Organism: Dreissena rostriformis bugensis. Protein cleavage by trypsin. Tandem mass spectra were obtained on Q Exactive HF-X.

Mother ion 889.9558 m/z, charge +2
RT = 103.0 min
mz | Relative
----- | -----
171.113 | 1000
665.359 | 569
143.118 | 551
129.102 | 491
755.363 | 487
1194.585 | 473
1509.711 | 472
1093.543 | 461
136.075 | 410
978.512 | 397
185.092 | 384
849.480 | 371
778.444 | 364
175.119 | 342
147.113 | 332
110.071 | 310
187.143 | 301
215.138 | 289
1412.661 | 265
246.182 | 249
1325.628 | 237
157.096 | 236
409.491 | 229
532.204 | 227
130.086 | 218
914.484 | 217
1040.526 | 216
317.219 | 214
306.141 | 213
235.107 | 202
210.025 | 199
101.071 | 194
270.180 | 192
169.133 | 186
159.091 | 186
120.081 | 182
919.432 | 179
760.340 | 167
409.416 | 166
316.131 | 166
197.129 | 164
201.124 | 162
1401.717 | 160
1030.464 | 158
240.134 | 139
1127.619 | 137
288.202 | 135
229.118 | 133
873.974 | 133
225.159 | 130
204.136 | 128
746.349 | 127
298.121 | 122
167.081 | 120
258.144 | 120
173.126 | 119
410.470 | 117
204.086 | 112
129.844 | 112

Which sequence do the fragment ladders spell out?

Charge 2+ and m/z 889.9558 put the neutral mass of the precursor at 1777.897 Da.

Reading from the C-terminal end, the y series starts at water plus a proton (19.018):
y1 147.113: +128.095 = K
y2 246.182: +99.069 = V
y3 317.219: +71.037 = A
y? 665.359: +348.140 = an unresolved gap
y? 778.444: +113.085 = L/I
y? 849.480: +71.036 = A
y? 978.512: +129.032 = E
y? 1093.543: +115.031 = D
y? 1194.585: +101.042 = T
y? 1325.628: +131.043 = M
y? 1412.661: +87.033 = S
y? 1509.711: +97.050 = P
From the last y ion to the intact peptide (MH+): 269.19 = a gap, perhaps L/I + R

b series, N-terminal residue first, counted from a proton (1.007):
b2 171.113: +170.106 = a gap, perhaps A + V, or G + L/I
b3 270.180: +99.067 = V

What the steps support is [gap 170.106]VPSMTDEAL[gap 348.140]AVK; they leave the rest open. L stands for leucine or isoleucine, which have the same mass.

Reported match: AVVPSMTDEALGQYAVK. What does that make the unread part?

170.106: AV, 170.106 by calculation
348.140: GQY, 348.143 by calculation
Its calculated mass is 1777.892 Da, and the precursor gives 1777.897.

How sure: 99%
Fragment ions:
101.071 immonium Q
129.102 y1-H2O
130.086 y1-NH3
136.075 immonium Y
143.118 a2
147.113 y1
157.096 internal PS-CO
167.081 internal PS-H2O
169.133 internal VP-CO
171.113 b2
185.092 internal PS
197.129 internal VP
235.107 internal YA
246.182 y2
270.180 b3
298.121 internal PSM-H2O
316.131 internal PSM
317.219 y3
532.204 internal PSMTD
665.359 y6
746.349 y14-H2O^2
755.363 y14^2
778.444 y7
849.480 y8
978.512 y9
1093.543 y10
1194.585 y11
1325.628 y12
1412.661 y13
1509.711 y14